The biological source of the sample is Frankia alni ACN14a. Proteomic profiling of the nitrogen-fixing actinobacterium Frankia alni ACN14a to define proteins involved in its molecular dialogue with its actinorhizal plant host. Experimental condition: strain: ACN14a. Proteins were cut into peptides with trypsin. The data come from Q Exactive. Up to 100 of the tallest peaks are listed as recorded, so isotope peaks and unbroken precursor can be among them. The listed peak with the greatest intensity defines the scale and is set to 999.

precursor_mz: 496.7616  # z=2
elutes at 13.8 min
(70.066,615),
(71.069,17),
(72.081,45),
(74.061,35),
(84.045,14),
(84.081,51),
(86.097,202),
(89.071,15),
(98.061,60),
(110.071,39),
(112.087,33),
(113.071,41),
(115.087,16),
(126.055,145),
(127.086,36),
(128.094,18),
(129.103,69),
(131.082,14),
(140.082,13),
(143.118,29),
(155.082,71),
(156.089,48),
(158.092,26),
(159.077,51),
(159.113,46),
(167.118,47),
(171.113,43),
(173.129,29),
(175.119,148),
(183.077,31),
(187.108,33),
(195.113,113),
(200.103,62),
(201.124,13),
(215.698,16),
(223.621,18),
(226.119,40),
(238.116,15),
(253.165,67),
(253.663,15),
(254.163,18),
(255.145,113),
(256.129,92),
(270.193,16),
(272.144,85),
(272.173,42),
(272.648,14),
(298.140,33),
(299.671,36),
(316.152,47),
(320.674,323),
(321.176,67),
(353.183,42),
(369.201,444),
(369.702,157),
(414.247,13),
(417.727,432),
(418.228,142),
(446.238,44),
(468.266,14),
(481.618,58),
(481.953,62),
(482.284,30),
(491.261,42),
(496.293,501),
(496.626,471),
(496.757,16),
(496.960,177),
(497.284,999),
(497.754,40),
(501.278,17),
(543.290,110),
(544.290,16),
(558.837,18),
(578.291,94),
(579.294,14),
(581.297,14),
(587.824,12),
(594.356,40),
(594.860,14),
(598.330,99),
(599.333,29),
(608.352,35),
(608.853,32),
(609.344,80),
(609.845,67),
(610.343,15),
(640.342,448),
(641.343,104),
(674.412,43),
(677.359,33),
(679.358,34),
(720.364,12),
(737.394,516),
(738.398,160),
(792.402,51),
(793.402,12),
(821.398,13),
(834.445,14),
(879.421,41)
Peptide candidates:
1. TGPPPPPSSR (confidence 99%)
Mods: none; Molecular formula: C43H69N13O14; Monoisotopic mass: 991.5087 Da; Precursor mass error: -0.0 ppm; Intensity explained: 47%; Backbone bonds with an ion: 6 of 9; Protein match: Uncharacterized protein (FRAAL1251, Q0RRA8); Position in protein: 60-69; Measured neutral mass: 991.509 Da; Order taken from the database: T1-G2, P7-S9
Explained peaks:
- 70.066: Imm-P
- 71.069: Imm-P isotope
- 74.061: a1+
- 112.087: Imm-R-NH3
- 127.086: internal-GP-CO
- 131.082: a2+
- 155.082: internal-GP
- 158.092: y1-NH3+
- 159.077: b2+
- 167.118: internal-PP-CO
- 175.119: y1+
- 195.113: internal-PP
- 238.116: b3-H2O+
- 256.129: b3+
- 320.674: y6++
- 321.176: y6++ isotope
- 353.183: b4+
- 369.201: y7++
- 369.702: y7++ isotope
- 417.727: y8++
- 418.228: y8++ isotope
- 446.238: y4+
- 543.290: y5+
- 544.290: y5+ isotope
- 640.342: y6+
- 641.343: y6+ isotope
- 720.364: y7-NH3+
- 737.394: y7+
- 738.398: y7+ isotope
- 834.445: y8+
Probable co-eluting peptide: ISDVSGSATR/2 at m/z 496.75, with b2+ 201.124, b3+ 316.152, y5+ 491.261, y6+ 578.291, y7+ 677.359, y9+ 879.421